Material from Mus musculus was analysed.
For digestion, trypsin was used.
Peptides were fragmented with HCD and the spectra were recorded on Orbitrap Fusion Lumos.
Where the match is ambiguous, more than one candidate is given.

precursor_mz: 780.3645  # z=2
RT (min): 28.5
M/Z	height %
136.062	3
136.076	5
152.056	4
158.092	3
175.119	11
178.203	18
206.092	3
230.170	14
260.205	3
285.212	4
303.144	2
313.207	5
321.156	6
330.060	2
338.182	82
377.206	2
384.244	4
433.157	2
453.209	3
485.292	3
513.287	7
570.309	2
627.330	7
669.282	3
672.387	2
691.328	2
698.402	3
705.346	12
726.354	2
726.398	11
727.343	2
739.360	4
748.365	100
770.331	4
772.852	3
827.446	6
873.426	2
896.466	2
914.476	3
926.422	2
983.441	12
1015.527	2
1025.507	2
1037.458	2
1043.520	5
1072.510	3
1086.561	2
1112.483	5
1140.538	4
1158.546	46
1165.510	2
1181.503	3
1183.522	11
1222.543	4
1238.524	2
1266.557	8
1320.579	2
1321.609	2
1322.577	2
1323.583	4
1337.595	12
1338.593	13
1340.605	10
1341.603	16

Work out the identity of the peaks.
175.119: y1 +R
338.182: y2 +Y
453.209: y3 +D
669.282: y5 +SE
770.331: y6 +T
926.422: y8 +GV
983.441: y9 +G
1112.483: y10 +E
1183.522: y11 +A
377.206: b1 +(tmt)-M(ox)
691.328: b5
1222.543: b10
158.092: y1-NH3
321.156: y2-NH3
1165.510: y11-H2O
384.244: b2-CH4SO
513.287: b3-CH4SO
570.309: b4-CH4SO
627.330: b5-CH4SO
726.398: b6-CH4SO
827.446: b7-CH4SO
873.426: b7-H2O
914.476: b8-CH4SO
1043.520: b9-CH4SO
1158.546: b10-CH4SO
1321.609: b11-CH4SO
748.365: precursor-CH4SO++
433.157: internal TSED
136.076: immonium Y
230.170: tag ion

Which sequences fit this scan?
(tmt)-M(ox)AEGGVTSEDYR (confident)

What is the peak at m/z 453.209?
The ion y3 accounts for m/z 453.209: the last 3 residues (DYR), charge 1+.

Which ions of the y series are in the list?
y1, y2, y3, y5, y6, y8, y9, y10 and y11.

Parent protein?
Ataxin-3 (Atxn3, Q9CVD2), residues 48 to 59.